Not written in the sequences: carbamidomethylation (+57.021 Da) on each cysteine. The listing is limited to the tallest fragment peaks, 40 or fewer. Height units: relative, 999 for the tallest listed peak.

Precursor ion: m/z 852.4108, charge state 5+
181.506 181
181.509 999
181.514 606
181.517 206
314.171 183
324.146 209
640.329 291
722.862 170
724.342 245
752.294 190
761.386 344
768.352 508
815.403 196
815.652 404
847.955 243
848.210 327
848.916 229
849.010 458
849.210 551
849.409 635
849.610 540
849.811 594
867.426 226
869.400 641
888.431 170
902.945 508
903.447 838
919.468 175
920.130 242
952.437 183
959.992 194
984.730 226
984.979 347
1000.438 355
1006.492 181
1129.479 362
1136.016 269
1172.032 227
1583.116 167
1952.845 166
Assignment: HWTDALKLAEQLDPDAIATICKEHGAMLEMTGEYSNAK, probability 0.60 / anything else, probability 0.40
Measured neutral mass: 4257.018 Da
Marked peaks: 314.171 (internal LAE), 324.146 (b2), 724.342 (b6), 761.386 (b13^2), 768.352 (y7), 849.010 (precursor-NH3^5), 849.210 (precursor-NH3^5 iso1), 849.409 (precursor-NH3^5 iso2), 849.610 (precursor-NH3^5 iso3), 867.426 (b15^2), 869.400 (y8), 902.945 (b16^2), 903.447 (b16^2 iso1), 1000.438 (y9), 1129.479 (y10)

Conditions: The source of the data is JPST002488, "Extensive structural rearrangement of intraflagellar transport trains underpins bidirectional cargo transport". Origin (species): Chlamydomonas reinhardtii. Deciliated cilia cross-linked in situ with 1 mM DSSO, acetone precipitated, reduced, alkylated, digested with trypsin/LysC, C18 desalted, fractionated by Superdex 30 size exclusion chromatography; Orbitrap Eclipse LC-MS with FAIMS at several compensation voltages. Sample conditions: strain: CC-4422 (dhc1b-3, mt+); genotype: dhc1b-3 temperature-sensitive dynein-2 heavy chain mutant; material: cilia; treatment: 34 °C for 10 hours, in situ DSSO cross-linking; medium: Tris-acetate-phosphate (TAP); extract: DSSO cross-linked peptides, size exclusion chromatography fraction; fraction: SEC A4. enzyme=trypsin. Mass spectrometer: Orbitrap Eclipse.